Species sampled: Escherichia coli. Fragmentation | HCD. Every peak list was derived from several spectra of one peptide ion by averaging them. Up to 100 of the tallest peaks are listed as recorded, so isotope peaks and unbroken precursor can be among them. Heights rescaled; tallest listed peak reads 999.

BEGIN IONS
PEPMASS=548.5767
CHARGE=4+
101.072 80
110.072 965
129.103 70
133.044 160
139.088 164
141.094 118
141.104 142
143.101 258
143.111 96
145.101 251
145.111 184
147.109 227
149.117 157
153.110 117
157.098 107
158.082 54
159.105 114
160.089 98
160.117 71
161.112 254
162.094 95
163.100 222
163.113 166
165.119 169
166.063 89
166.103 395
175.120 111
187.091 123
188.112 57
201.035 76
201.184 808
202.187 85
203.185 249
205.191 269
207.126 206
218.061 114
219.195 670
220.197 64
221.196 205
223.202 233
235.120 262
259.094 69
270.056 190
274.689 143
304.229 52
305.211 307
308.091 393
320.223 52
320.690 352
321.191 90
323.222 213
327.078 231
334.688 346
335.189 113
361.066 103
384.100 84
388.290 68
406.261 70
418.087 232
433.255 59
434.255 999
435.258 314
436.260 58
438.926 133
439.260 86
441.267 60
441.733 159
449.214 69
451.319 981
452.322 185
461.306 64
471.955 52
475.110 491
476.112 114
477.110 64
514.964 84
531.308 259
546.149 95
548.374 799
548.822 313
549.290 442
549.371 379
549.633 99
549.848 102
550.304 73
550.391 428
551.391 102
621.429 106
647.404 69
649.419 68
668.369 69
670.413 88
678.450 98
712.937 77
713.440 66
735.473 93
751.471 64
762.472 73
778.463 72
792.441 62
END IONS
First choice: (itraq8)-EPHVDK(itraq8)VETPK(itraq8), very strong
PTMs: an iTRAQ 8-plex tag on the N-terminus, an iTRAQ 8-plex tag on K6 and an iTRAQ 8-plex tag on K11
Molecular formula: C77[13C]21H163N24[15N]3O28
Matched intensity: 30%
Bonds covered: 10 of 10
Species: Escherichia coli
Fragment assignments: 451.319: y1, 274.689: y2(2+), 649.419: y3, 778.463: y4, 712.937: y7(2+), 762.472: y8(2+), 434.255: b1, 531.308: b2, 668.369: b3, 334.688: b3(2+), 441.733: b5(2+), 438.926: b6(3+), 514.964: b8(3+), 406.261: a1, 449.214: int. PHVD, 647.404: int. VDK(itraq8), 110.072: imm. H, 305.211: whole tag, 335.189: b3(2+) iso1, 435.258: b1 iso1, 436.260: b1 iso2, 439.260: b6(3+) iso1, 452.322: y1 iso1, 713.440: y7(2+) iso1